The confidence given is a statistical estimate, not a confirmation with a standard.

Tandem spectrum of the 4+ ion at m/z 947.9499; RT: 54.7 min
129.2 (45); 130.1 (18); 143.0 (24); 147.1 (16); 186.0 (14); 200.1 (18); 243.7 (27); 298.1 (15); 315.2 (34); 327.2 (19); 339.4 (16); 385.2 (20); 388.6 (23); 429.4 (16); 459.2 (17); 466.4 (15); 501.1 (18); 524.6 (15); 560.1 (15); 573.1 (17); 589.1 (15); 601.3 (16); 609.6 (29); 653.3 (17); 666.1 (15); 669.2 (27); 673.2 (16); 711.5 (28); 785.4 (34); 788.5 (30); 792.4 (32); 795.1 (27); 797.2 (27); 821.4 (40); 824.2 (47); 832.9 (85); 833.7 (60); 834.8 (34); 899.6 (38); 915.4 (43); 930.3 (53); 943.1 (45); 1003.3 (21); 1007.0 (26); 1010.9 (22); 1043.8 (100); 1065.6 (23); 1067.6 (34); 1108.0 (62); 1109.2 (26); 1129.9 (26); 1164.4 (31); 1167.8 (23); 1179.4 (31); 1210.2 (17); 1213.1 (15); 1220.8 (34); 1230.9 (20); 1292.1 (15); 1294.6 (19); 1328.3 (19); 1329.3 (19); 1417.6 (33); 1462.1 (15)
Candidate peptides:
1. KQGEESGSAQDTENLEGETVEFQEDKTPAPLQPAK with an M+1 precursor, 80%
2. KQ(+0.98)GEESGSAQDTENLEGETVEFQEDKTPAPLQPAK, 5%
The extra dalton could be deamidation or an isotope peak.
Protein match: Protein LYRIC isoform X1 (mtdh.L, A0A1L8FZL5); Protein positions: 474-508; Taxon: Xenopus laevis
Interpreted peaks for the leading candidate:
129.2 (45) "b2^2 or y1-18"; 130.1 (18) "?"; 143.0 (24) "?"; 147.1 (16) "y1"; 186.0 (14) "?"; 200.1 (18) "y2-18"; 243.7 (27) "?"; 298.1 (15) "y3-17"; 315.2 (34) "y3"; 327.2 (19) "y6^2"; 339.4 (16) "?"; 385.2 (20) "?"; 388.6 (23) "?"; 429.4 (16) "?"; 459.2 (17) "?"; 466.4 (15) "?"; 501.1 (18) "?"; 524.6 (15) "?"; 560.1 (15) "?"; 573.1 (17) "?"; 589.1 (15) "?"; 601.3 (16) "?"; 609.6 (29) "?"; 653.3 (17) "y6"; 666.1 (15) "?"; 669.2 (27) "?"; 673.2 (16) "?"; 711.5 (28) "?"; 785.4 (34) "y14^2 or b8-18"; 788.5 (30) "?"; 792.4 (32) "?"; 795.1 (27) "?"; 797.2 (27) "?"; 821.4 (40) "y8"; 824.2 (47) "?"; 832.9 (85) "?"; 833.7 (60) "?"; 834.8 (34) "?"; 899.6 (38) "y16^2"; 915.4 (43) "?"; 930.3 (53) "?"; 943.1 (45) "precursor-18^4"; 1003.3 (21) "?"; 1007.0 (26) "?"; 1010.9 (22) "?"; 1043.8 (100) "?"; 1065.6 (23) "?"; 1067.6 (34) "?"; 1108.0 (62) "y20^2"; 1109.2 (26) "?"; 1129.9 (26) "?"; 1164.4 (31) "y21^2"; 1167.8 (23) "?"; 1179.4 (31) "?"; 1210.2 (17) "?"; 1213.1 (15) "?"; 1220.8 (34) "y34^3 or y22^2"; 1230.9 (20) "?"; 1292.1 (15) "?"; 1294.6 (19) "y12"; 1328.3 (19) "?"; 1329.3 (19) "?"; 1417.6 (33) "?"; 1462.1 (15) "?"

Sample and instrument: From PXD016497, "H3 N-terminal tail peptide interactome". This sample is of Xenopus laevis origin. Streptavidin beads carrying biotinylated H3.3 tail peptides incubated with interphase or mitotic egg extracts, washed, on-bead trypsin/LysC digestion, C18 StageTip desalting; RSLCnano nanoLC coupled to an Orbitrap Fusion Tribrid; Sequest HF search (Proteome Discoverer). Experimental condition: material: egg extract; extract: biotinylated H3.3 N-terminal tail peptide pull-down, streptavidin beads. Digestion was done with trypsin. MS/MS fragmentation: HCD. MS2 resolution: low (0.5 m/z tolerance).